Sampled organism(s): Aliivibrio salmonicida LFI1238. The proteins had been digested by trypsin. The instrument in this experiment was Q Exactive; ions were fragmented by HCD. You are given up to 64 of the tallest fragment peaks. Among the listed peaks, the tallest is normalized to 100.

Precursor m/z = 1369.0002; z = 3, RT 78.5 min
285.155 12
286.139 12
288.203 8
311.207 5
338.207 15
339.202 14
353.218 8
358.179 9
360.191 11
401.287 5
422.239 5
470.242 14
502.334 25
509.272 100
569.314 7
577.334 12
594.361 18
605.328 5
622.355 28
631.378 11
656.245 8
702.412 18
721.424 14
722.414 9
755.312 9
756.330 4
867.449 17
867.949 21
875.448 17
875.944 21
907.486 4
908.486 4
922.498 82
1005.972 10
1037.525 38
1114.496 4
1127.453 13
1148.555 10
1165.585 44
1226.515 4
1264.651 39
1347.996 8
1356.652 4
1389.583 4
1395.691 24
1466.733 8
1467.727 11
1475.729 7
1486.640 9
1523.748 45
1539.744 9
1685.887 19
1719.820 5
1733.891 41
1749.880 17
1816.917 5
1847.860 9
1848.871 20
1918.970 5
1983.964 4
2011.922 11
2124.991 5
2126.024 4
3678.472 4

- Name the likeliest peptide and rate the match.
  (pyro)-QLINGLVDAWVHTC(cam)EQYLTM(ox)PIGAMVQDGYAETLLR [99%]

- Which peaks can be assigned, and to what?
  509.27 (b5), 922.50 (y8), 1523.75 (y14), 1165.59 (y10), 1733.89 (y16), 1264.65 (y11), 1037.53 (y9), 622.36 (b6), 502.33 (y4), 1395.69 (y12), 867.95 (y16²⁺ iso1), 1848.87 (b16 iso1), 702.41 (y6), 594.36 (a6), 867.45 (y16²⁺), 338.21 (b3), 470.24 (int. PIGAM), 721.42 (b7), 339.20 (int. PIGA), 286.14 (int. VDA), 285.16 (int. ING), 1467.73 (y13 iso1), 631.38 (y5), 1148.56 (y10-NH3), 1005.97 (b17²⁺), 358.18 (int. M(ox)PI), 1847.86 (b16), 1466.73 (y13), 288.20 (y2), 569.31 (int. PIGAMV), 401.29 (y3), 1719.82 (b15), 1816.92 (y17-CH4SO), 605.33 (b6-NH3), 908.49 (b9 iso1), 907.49 (b9)

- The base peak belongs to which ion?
  m/z 509.272: b5, the first 5 residues (QLING), charge 1+.

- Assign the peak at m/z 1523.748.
  At m/z 1523.748: y14, corresponding to the last 14 residues (GAMVQDGYAETLLR), charge 1+.

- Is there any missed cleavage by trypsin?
  There are none.

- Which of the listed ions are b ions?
  b3, b5, b6, b7, b9, b15, b16 and b17.